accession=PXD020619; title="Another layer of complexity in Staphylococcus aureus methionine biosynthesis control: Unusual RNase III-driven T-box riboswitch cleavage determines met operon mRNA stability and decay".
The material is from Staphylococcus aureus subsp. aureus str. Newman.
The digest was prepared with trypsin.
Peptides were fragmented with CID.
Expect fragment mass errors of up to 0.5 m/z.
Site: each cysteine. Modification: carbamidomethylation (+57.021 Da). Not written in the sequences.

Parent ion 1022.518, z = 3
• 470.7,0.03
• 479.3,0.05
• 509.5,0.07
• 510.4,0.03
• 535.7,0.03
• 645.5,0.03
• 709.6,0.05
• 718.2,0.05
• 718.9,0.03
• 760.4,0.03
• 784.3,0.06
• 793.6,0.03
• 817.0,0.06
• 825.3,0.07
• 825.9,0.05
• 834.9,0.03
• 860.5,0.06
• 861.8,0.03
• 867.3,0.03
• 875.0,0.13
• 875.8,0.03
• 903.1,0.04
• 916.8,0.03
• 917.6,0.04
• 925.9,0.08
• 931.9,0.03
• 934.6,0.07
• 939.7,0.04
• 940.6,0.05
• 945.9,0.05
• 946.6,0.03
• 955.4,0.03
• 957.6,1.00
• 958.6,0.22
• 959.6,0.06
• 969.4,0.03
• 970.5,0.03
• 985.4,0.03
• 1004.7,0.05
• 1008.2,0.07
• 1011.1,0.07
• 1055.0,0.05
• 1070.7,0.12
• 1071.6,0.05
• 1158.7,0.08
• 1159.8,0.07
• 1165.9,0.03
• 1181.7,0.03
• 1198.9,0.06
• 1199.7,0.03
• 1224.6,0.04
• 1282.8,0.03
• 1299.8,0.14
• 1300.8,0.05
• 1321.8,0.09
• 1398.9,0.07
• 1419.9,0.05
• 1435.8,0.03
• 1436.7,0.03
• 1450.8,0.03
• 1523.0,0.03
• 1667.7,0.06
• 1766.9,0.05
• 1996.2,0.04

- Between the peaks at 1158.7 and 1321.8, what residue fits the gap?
  The match is tyrosine (Y): gap 163.1, residue mass 163.1.

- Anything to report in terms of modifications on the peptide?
  Yes: a heavy SILAC label on R7, a heavy SILAC label on K21 and a heavy SILAC label on R25.

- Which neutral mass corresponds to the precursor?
  3064.532 Da, i.e. (m/z − 1.00728) × 3.

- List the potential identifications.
  TEEEEFR[Label:13C(6)15N(4)]NIYNMTVTQIPTNK[Label:13C(6)15N(2)]PVQR[Label:13C(6)15N(4)] (confidence 0.99)

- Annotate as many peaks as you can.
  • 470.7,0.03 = none
• 479.3,0.05 = y8^2+
• 509.5,0.07 = y4
• 510.4,0.03 = y4 iso1
• 535.7,0.03 = none
• 645.5,0.03 = y5
• 709.6,0.05 = none
• 718.2,0.05 = none
• 718.9,0.03 = none
• 760.4,0.03 = none
• 784.3,0.06 = none
• 793.6,0.03 = none
• 817.0,0.06 = none
• 825.3,0.07 = none
• 825.9,0.05 = none
• 834.9,0.03 = none
• 860.5,0.06 = y7
• 861.8,0.03 = none
• 867.3,0.03 = none
• 875.0,0.13 = b14-H2O^2+
• 875.8,0.03 = none
• 903.1,0.04 = none
• 916.8,0.03 = none
• 917.6,0.04 = none
• 925.9,0.08 = none
• 931.9,0.03 = none
• 934.6,0.07 = b15^2+
• 939.7,0.04 = y8-H2O
• 940.6,0.05 = y8-NH3
• 945.9,0.05 = none
• 946.6,0.03 = none
• 955.4,0.03 = none
• 957.6,1.00 = y8
• 958.6,0.22 = y8 iso1
• 959.6,0.06 = none
• 969.4,0.03 = none
• 970.5,0.03 = none
• 985.4,0.03 = none
• 1004.7,0.05 = none
• 1008.2,0.07 = none
• 1011.1,0.07 = y17^2+
• 1055.0,0.05 = b17^2+
• 1070.7,0.12 = y9
• 1071.6,0.05 = y9 iso1
• 1158.7,0.08 = b9
• 1159.8,0.07 = b9 iso1
• 1165.9,0.03 = none
• 1181.7,0.03 = y10-NH3
• 1198.9,0.06 = y10
• 1199.7,0.03 = y10 iso1
• 1224.6,0.04 = none
• 1282.8,0.03 = y11-NH3
• 1299.8,0.14 = y11
• 1300.8,0.05 = y11 iso1
• 1321.8,0.09 = b10
• 1398.9,0.07 = y12
• 1419.9,0.05 = none
• 1435.8,0.03 = b11
• 1436.7,0.03 = b11 iso1
• 1450.8,0.03 = none
• 1523.0,0.03 = none
• 1667.7,0.06 = b13
• 1766.9,0.05 = b14
• 1996.2,0.04 = none

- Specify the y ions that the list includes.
  y4, y5, y7, y8, y9, y10, y11, y12 and y17.

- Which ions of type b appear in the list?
  b9, b10, b11, b13, b14, b15 and b17.

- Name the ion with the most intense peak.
  The ion observed at m/z 957.6 is y8. It represents the last 8 residues (PTNKPVQR), charge 1+.